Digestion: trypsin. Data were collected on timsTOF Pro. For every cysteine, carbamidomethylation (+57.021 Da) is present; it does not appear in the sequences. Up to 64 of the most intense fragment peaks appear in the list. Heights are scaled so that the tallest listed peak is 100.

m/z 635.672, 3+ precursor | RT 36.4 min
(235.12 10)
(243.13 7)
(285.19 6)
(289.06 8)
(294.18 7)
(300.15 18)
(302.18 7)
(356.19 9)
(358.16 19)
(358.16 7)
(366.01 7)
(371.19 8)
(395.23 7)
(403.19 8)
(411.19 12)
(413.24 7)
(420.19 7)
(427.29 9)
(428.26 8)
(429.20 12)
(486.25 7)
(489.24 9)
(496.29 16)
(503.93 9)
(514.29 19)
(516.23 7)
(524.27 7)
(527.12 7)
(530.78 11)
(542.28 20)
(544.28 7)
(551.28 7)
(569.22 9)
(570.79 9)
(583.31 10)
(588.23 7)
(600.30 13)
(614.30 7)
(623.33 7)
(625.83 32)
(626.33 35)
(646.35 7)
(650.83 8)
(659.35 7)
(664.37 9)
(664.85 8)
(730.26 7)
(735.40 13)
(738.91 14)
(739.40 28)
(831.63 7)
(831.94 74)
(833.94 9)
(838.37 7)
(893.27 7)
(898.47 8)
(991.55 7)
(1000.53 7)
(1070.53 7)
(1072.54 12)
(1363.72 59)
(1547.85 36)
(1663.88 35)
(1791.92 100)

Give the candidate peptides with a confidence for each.
LEDALLSGDKQAAEVAFK [confident]

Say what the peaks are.
1791.92: y17, 831.94: y16^2, 1363.72: y13, 1547.85: y15, 626.33: y12^2 iso1, 625.83: y12^2, 542.28: b5, 514.29: a5, 496.29: y9^2, 738.91: y14^2, 735.40: y7, 411.19: b4-H2O, 429.20: b4, 664.37: y6, 371.19: internal-AAEV, 294.18: y2, 358.16: b3, 524.27: b5-H2O, 413.24: internal-DALL, 646.35: y6-H2O, 243.13: b2, 991.55: y9

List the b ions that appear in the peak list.
b2, b3, b4 and b5.

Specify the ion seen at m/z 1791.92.
m/z 1791.92 represents y17, namely the last 17 residues (EDALLSGDKQAAEVAFK), charge 1+.

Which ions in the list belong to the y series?
y2, y6, y7, y9, y12, y13, y14, y15, y16 and y17.

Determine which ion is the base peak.
m/z 1791.92 corresponds to y17, i.e. the last 17 residues (EDALLSGDKQAAEVAFK), charge 1+.